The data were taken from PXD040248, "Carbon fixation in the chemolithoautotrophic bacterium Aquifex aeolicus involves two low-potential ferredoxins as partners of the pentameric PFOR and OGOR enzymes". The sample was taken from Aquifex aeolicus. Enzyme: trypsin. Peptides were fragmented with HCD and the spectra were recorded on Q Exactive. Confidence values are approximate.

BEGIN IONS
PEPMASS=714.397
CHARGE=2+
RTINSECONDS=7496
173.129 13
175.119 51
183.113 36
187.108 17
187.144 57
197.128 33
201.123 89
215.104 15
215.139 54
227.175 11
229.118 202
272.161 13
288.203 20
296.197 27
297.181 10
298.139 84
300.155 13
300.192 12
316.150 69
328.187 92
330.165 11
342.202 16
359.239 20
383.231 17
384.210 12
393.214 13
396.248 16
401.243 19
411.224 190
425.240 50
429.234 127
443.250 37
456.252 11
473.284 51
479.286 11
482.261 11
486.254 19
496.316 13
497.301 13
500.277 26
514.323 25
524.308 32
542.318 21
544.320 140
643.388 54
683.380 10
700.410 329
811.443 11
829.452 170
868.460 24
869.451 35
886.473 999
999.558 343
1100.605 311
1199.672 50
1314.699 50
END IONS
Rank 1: IDVTLGEGVANALR
Certainty: 0.90
Other possibilities: IDVTLGEGVANAIR (0.10)
The I/L forms fit the peaks equally well.
Modified residues: none; Monoisotopic mass: 1426.7780 Da; Matched intensity: 92%; Precursor neutral mass: 1426.779 Da; Stretches of unproven order: none
Peak labels, taking the likeliest candidate:
y(1) 175.119
internal-DV-CO 187.108
internal-TL-CO 187.144
internal-TL-H2O 197.128
a(2) 201.123
internal-DV 215.104
internal-TL 215.139
b(2) 229.118
internal-TLG 272.161
y(2) 288.203
internal-DVT-H2O 298.139
internal-LGE 300.155
a(3) 300.192
internal-DVT 316.150
b(3) 328.187
y(3) 359.239
a(4) 401.243
b(4)-H2O 411.224
b(4) 429.234
y(4)-NH3 456.252
y(4) 473.284
y(10)²⁺ 500.277
a(5) 514.323
b(5)-H2O 524.308
b(5) 542.318
y(5) 544.320
y(6) 643.388
y(7)-NH3 683.380
y(7) 700.410
y(8)-H2O 811.443
y(8) 829.452
y(9)-H2O 868.460
y(9)-NH3 869.451
y(9) 886.473
y(10) 999.558
y(11) 1100.605
y(12) 1199.672
y(13) 1314.699